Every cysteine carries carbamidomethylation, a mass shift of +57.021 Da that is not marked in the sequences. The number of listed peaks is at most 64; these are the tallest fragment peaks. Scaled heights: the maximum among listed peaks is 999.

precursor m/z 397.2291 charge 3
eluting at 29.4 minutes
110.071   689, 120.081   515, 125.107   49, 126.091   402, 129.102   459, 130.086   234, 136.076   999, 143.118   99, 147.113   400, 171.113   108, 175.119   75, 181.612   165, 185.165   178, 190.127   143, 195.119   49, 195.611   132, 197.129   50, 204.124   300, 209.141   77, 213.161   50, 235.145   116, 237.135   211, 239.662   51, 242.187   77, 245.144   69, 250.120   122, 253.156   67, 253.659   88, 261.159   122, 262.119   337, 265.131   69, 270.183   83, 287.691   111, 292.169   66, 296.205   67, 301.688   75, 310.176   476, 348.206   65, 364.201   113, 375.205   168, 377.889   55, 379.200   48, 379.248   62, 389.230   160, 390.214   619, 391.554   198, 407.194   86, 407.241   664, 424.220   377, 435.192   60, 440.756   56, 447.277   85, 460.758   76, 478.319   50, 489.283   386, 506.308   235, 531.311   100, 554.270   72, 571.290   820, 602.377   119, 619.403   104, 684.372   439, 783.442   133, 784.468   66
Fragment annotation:
ion	m/z
y1 +K	147.113
y2 +Y	310.176
y3 +N	424.220
y4 +F	571.290
y5 +I	684.372
y6 +V	783.442
y7²⁺ +H	460.758
b1 +[+42.0106]-K	171.113
b2 +V	270.183
b3 +H	407.241
b3²⁺	204.124
b4 +V	506.308
b4²⁺	253.659
b7²⁺ +IFN	440.756
y1-H2O	129.102
y1-NH3	130.086
y3-NH3	407.194
b2-NH3	253.156
b3-H2O	389.230
b3-NH3	390.214
b3-H2O²⁺	195.119
b3-NH3²⁺	195.611
b4-NH3	489.283
b4-NH3²⁺	245.144
b5-NH3²⁺	301.688
a1	143.118
a2	242.187
a3	379.248
precursor-NH3³⁺	391.554
int(VI-CO)	185.165
int(VH-CO)	209.141
int(VI)	213.161
int(VH)	237.135
int(IF)	261.159
int(FN)	262.119
int(IFN)	375.205
immonium H	110.071
immonium F	120.081
immonium Y	136.076
Call: [+42.0106]-KVHVIFNYK (99%)
Modified residues: acetylation on the N-terminus
Explained intensity: 81%
Species: Homo sapiens
Measured neutral mass: 1188.665 Da
Order not shown by the fragments: none

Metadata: Species sampled: Homo sapiens. For digestion, trypsin was used. MS2 fragmentation method: HCD.